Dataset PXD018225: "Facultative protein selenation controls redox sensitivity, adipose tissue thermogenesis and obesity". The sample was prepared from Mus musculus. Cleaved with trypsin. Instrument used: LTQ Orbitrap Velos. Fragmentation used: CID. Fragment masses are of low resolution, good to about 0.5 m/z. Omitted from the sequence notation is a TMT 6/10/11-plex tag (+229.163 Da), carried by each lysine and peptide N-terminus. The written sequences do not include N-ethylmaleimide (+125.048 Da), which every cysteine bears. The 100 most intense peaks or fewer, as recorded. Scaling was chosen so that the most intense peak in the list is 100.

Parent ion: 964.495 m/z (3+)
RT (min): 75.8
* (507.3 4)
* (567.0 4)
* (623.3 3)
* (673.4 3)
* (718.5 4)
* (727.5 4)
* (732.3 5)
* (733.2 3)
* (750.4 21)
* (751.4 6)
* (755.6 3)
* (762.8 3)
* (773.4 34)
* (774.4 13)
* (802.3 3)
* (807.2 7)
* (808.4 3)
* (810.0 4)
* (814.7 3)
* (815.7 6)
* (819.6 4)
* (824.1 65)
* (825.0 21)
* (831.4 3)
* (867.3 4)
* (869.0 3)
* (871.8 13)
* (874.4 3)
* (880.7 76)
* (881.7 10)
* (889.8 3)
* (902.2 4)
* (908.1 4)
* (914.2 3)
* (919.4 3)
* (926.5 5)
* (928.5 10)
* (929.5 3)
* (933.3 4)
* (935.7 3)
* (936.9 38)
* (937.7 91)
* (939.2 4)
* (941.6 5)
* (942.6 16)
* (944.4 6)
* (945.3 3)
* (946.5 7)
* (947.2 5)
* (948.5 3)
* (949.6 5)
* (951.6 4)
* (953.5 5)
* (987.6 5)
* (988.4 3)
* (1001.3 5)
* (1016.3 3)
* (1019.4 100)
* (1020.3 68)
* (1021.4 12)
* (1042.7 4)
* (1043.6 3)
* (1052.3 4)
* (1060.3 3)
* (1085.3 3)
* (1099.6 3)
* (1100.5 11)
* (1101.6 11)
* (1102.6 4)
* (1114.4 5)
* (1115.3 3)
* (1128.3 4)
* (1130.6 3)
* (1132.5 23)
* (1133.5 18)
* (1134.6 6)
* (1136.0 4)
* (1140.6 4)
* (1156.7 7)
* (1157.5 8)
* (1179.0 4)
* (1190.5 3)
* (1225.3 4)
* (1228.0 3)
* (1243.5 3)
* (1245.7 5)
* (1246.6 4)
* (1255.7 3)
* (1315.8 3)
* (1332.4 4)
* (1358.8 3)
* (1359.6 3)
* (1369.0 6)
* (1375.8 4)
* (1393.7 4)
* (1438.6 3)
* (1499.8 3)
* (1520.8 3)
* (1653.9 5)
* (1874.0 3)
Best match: TLESLPATNSQQFILGPDQDSTGSR (prob. 0.99)
Mods: only the fixed ones
Elemental formula: C120[13C]4H200N33[15N]O45
Explained intensity: 56%
Bonds covered: 11 of 24
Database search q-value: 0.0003
Protein match: Protein SLC31A2 (Slc31a2, Q9CPU9)
Location: 54-78
Stretches of unproven order: T1-L5, P6-A7, G16-D20, S21-R25
Interpreted peaks:
y5: 507.3
y10: 1019.4
y11: 1132.5
y12: 1245.7
y12^2+: 623.3
y14: 1520.8
b5: 773.4
b7: 941.6
b8: 1042.7
b9: 1156.7
b10: 1243.5
b12: 1499.8
b13^2+: 824.1
b14^2+: 880.7
b15^2+: 936.9
y7-18: 732.3
y9-18: 944.4
b14-18^2+: 871.8
y7 or b12^2+: 750.4
b15-18^2+ or b15-17^2+: 928.5
y7-18 isotope: 733.2
b5 isotope: 774.4
y9-18 isotope: 945.3
y10 isotope: 1020.3
b8 isotope: 1043.6
y11 isotope: 1133.5
y12 isotope: 1246.6